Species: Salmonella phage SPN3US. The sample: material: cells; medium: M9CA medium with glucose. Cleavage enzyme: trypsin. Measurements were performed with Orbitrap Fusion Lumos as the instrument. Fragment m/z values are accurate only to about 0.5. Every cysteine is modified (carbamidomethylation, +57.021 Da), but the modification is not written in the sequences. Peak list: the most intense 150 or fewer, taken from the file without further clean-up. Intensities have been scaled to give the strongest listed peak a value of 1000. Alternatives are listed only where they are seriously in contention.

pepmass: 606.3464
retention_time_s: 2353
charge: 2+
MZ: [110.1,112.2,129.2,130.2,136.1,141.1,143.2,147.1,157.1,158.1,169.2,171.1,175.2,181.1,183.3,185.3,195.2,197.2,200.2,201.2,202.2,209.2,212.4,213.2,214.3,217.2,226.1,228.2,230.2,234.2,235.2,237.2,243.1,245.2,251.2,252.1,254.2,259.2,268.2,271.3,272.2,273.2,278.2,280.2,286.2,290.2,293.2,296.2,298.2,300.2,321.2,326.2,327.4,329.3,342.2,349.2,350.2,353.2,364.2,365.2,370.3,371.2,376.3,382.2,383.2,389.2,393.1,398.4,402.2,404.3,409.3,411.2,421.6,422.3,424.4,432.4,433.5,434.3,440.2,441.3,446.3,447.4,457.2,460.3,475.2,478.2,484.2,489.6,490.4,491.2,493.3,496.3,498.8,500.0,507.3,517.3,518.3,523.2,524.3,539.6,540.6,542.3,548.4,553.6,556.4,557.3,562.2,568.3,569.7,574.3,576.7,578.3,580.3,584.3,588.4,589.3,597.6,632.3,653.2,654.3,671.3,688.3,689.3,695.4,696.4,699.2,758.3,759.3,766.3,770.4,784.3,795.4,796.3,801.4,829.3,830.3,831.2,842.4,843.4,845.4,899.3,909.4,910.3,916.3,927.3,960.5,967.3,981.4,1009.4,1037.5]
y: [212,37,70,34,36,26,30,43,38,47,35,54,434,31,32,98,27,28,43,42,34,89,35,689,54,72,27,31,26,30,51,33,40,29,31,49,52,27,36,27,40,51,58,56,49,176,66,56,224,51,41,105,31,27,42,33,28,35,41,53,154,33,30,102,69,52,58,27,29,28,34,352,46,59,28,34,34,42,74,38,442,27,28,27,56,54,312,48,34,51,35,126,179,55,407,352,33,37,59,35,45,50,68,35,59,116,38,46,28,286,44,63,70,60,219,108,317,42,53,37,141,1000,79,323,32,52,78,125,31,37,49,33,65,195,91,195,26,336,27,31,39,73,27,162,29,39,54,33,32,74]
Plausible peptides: {"VNRPLDTLQR": "confident, 99%"}
PTMs: none | Elemental formula: C51H90N18O16 | Monoisotopic mass: 1210.6782 Da | Error: +0.0 ppm | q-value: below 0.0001 | Measured neutral mass: 1210.678 Da | Order not fixed by the main ion series: N2-R3, P4-L5
Peak annotations:
175.2 y1+
517.3 y4+
632.3 y5+
842.4 y7+
557.3 y9++
370.3 b3+
580.3 b5+
695.4 b6+
796.3 b7+
909.4 b8+
157.1 y1-H2O+
158.1 y1-NH3+
353.2 b3-NH3+
342.2 a3+
597.6 p-H2O++
371.2 b3+ iso1
518.3 y4+ iso1
696.4 b6+ iso1
843.4 y7+ iso1
910.3 b8+ iso1